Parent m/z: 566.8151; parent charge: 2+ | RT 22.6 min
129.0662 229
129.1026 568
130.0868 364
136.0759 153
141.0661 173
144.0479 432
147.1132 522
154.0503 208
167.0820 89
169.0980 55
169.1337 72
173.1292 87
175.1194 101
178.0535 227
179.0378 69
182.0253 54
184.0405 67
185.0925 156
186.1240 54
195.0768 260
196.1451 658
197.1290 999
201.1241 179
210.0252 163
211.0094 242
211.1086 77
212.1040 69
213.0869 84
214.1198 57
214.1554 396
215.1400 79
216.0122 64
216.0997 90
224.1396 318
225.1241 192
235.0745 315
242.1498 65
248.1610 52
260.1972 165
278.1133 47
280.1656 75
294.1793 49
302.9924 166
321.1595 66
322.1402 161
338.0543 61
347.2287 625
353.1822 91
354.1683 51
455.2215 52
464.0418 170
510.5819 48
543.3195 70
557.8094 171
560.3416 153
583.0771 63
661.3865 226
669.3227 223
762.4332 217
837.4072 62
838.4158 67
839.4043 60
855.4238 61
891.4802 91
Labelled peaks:
y(1) 147.1132
y(2) 260.1972
y(3) 347.2287
y(5) 560.3416
y(6) 661.3865
y(7) 762.4332
y(8) 891.4802
b(2) 242.1498
y(1)-H2O 129.1026
y(1)-NH3 130.0868
y(5)-NH3 543.3195
b(2)-H2O 224.1396
b(2)-NH3 225.1241
b(3)-H2O 353.1822
b(3)-NH3 354.1683
b(6)-H2O 669.3227
b(8)-H2O 855.4238
a(2) 214.1554
precursor-H2O 2+ 557.8094
Possible peptides:
* QLETTNVSLK (high)
Chemical formula: C48H85N13O18 | Monoisotopic mass: 1131.6136 Da | Precursor mass error: +1.8 ppm | Bond coverage: 7 of 9 | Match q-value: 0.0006 | Protein's organism: Arabidopsis thaliana | Neutral mass: 1131.616 Da

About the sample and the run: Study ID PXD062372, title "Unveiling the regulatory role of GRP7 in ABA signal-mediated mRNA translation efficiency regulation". The sample was taken from Arabidopsis thaliana. Sample conditions: material: seedlings, 3 days old; strain: Col-0; genotype: wild type (no FLAG tag); extract: anti-FLAG immunoprecipitate; method: in-gel digest, nanoLC-MS/MS Q Exactive. The protease here was trypsin. Frag. method: HCD.